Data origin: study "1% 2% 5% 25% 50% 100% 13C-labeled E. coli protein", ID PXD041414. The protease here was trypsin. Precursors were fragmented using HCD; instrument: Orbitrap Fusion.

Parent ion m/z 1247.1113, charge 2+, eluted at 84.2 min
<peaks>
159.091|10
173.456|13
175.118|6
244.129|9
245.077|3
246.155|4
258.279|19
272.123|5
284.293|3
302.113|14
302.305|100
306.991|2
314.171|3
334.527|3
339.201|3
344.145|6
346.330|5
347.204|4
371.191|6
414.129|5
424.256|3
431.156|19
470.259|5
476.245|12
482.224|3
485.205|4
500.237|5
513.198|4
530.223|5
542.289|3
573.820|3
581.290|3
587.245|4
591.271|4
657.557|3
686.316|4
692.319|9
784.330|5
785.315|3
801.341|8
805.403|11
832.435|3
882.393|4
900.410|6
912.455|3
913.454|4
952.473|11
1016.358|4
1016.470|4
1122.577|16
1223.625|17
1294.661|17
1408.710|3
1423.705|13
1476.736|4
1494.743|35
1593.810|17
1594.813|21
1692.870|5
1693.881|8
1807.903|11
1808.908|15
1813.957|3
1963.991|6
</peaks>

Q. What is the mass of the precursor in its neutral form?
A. Mass (neutral) 2492.208 Da, computed as (m/z − 1.00728) × 2.

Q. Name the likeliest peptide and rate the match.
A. WDEVGVDVVAEATGLFLTDETAR - 0.99

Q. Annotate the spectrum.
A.
  159.09 imm(W)
  175.12 y1
  245.08 internal DE
  246.16 y2
  272.12 internal GVD
  302.11 b2
  314.17 internal VDV
  344.15 internal DEV
  347.20 y3
  371.19 internal VGVD
  431.16 b3
  476.25 y4
  530.22 b4
  587.25 b5
  591.27 y5
  686.32 b6
  692.32 y6
  801.34 b7
  805.40 y7
  882.39 b8-18
  900.41 b8
  952.47 y8
  1122.58 y10
  1223.63 y11
  1294.66 y12
  1423.71 y13
  1476.74 y14-18
  1494.74 y14
  1593.81 y15
  1594.81 y15 13C
  1692.87 y16
  1693.88 y16 13C
  1807.90 y17
  1808.91 y17 13C
  1963.99 y19

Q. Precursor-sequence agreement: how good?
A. The calculated m/z equals 1247.1108; accordingly, the error equals +0.4 ppm.

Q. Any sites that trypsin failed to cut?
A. None present.

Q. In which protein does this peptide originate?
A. Glyceraldehyde-3-phosphate dehydrogenase A (gapA, P0A9B4), residues 85 to 107.

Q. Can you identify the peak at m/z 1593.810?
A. The signal at m/z 1593.810 corresponds to y15, namely the last 15 residues (VAEATGLFLTDETAR), charge 1+.